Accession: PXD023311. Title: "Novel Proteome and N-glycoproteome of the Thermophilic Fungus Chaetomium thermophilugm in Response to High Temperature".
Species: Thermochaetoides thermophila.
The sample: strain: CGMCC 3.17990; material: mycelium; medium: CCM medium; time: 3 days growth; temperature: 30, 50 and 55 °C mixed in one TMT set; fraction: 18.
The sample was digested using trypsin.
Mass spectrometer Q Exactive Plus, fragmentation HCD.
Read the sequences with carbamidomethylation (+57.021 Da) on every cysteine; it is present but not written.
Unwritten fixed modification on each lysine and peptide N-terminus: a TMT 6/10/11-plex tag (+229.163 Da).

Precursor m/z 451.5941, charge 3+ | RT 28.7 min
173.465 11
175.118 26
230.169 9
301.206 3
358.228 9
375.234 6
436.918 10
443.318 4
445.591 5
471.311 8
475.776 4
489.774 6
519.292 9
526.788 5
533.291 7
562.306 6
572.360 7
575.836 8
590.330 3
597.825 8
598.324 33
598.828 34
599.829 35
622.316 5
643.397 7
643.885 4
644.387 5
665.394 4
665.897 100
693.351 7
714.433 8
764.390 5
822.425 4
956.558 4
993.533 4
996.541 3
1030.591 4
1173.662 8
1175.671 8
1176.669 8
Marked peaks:
y1	175.118
whole tag	230.169
b1	301.206
b2	358.228
y3	375.234
a3	443.318
parent-18(3+)	445.591
b3	471.311
y10(2+)	526.788
b4	572.360
y5-17	622.316
b5	643.397
y6-17	693.351
b6	714.433
y7-17	764.390
What it could be:
* AGLTAAIESLR, carrying a sodium ion in place of a proton (+21.982 Da) at an undetermined site | fairly high, 90%
From protein: L-glutamate gamma-semialdehyde dehydrogenase (CTHT_0060010, G0SEX2); Position in protein: 29-39; Organism: Chaetomium thermophilum; Observed mass: 1351.760 Da